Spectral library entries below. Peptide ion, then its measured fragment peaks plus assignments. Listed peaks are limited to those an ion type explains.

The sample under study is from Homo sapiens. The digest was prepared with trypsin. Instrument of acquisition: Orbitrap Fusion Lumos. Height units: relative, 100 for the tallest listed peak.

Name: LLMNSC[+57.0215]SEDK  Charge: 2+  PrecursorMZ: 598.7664
{129.101, 36} [y(1)-H2O]
{147.113, 23} [y(1)]
{199.180, 81} [a(2)]
{227.175, 43} [b(2)]
{725.275, 22} [y(6)]
{839.319, 55} [y(7)]
{970.357, 100} [y(8)]
{1083.447, 30} [y(9)]
Match probability: 99%

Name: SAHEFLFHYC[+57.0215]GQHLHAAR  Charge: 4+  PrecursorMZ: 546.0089
{159.076, 10} [b(2)]
{175.118, 37} [y(1)]
{227.629, 35} [y(4)++]
{246.156, 10} [y(2)]
{278.124, 20} [b(3)-H2O]
{284.171, 11} [y(5)++]
{296.135, 24} [b(3)]
{317.193, 36} [y(3)]
{425.180, 15} [b(4)]
{445.241, 11} [y(8)++]
{450.547, 18} [y(11)+++]
{454.252, 100} [y(4)]
{506.493, 92} [y(16)++++]
{506.744, 99} [y(16)++++ isotope]
{524.251, 21} [y(17)++++]
{524.497, 9} [y(17)++++ isotope]
{525.258, 35} [y(9)++]
{541.511, 10} [parent-H2O++++]
{567.337, 32} [y(5)]
{572.246, 13} [b(5)]
{586.290, 13} [y(14)+++]
{606.789, 58} [y(10)++]
{629.304, 30} [y(15)+++]
{674.987, 28} [y(16)+++]
{675.320, 53} [y(11)++]
{685.327, 15} [b(6)]
{704.394, 15} [y(6)]
{748.852, 9} [y(12)++]
{749.351, 9} [y(12)++ isotope]
{805.398, 9} [y(13)++]
{807.852, 9} [b(13)++]
{832.403, 26} [b(7)]
{889.469, 11} [y(8)]
{1049.500, 10} [y(9)]
Match probability: 99%